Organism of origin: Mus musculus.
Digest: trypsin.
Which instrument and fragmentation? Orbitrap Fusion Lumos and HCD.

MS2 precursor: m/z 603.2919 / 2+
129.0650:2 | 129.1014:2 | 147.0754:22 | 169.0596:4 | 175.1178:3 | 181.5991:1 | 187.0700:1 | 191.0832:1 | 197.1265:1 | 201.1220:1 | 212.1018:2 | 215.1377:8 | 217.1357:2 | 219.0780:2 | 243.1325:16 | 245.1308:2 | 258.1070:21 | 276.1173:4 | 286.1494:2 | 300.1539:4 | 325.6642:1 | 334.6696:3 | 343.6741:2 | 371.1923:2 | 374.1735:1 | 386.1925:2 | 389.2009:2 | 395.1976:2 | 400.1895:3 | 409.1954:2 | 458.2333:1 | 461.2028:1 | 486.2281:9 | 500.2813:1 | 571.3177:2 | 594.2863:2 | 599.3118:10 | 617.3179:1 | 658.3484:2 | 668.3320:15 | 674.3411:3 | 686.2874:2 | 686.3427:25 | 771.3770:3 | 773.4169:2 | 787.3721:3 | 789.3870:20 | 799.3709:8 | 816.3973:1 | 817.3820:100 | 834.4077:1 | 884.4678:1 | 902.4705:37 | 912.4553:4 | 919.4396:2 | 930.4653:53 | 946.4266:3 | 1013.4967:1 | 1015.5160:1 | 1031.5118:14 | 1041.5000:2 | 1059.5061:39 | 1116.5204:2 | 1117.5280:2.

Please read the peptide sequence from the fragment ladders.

The 2+ precursor ion, m/z 603.2919, has neutral mass 1204.569 Da.

y ladder as read from the C-terminus, with water plus a proton (19.018) as the base:
y ion 147.0754: +128.0576 = possibly Q, or A + G
y ion 276.1173: +129.0419 = E
y ion 389.2009: +113.0836 = L/I
From the final y ion to the full peptide (MH+): 816.38 = an unresolved gap

Stepping through the b ions from the N-terminus, beginning from a proton (1.007):
b2 286.1494: +285.1421 = possibly E + R, or V + W
b4 486.2281: +200.0787 = possibly A + E
b5 599.3118: +113.0837 = L/I
b6 686.3427: +87.0309 = S
b7 817.3820: +131.0393 = M
b8 930.4653: +113.0833 = L/I
b9 1059.5061: +129.0408 = E
b10 1116.5204: +57.0143 = G
The last b ion falls 71.05 short of MH+ minus water, which corresponds to A

So far the sequence reads [gap 285.1421][gap 200.0787]LSMLEGA, with masses in place of the unread parts. Each L may be isoleucine.

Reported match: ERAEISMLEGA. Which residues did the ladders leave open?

285.1421: ER, 285.144 by calculation
200.0787: AE, 200.080 by calculation
Calculated mass 1204.576 Da; observed 1204.569 Da.

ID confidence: almost certain
Labelled peaks: 129.0650: y2-H2O, 147.0754: y2, 169.0596: internal EG-H2O, 187.0700: internal EG, 191.0832: internal SM-CO, 201.1220: internal IS, 215.1377: internal EI-CO, 217.1357: internal ML-CO, 219.0780: internal SM, 243.1325: internal EI, 245.1308: internal ML, 258.1070: y3-H2O, 276.1173: y3, 286.1494: b2, 300.1539: internal LEG, 334.6696: b6-H2O(2+), 343.6741: b6(2+), 371.1923: y4-H2O, 374.1735: internal MLE, 389.2009: y4, 400.1895: b7-H2O(2+), 409.1954: b7(2+), 458.2333: a4, 461.2028: internal EISM, 486.2281: b4, 571.3177: a5, 594.2863: precursor-H2O(2+), 599.3118: b5, 658.3484: a6, 668.3320: b6-H2O, 686.3427: b6, 789.3870: a7, 799.3709: b7-H2O, 817.3820: b7, 902.4705: a8, 912.4553: b8-H2O, 930.4653: b8, 1031.5118: a9, 1041.5000: b9-H2O, 1059.5061: b9, 1116.5204: b10, 1117.5280: b10 13C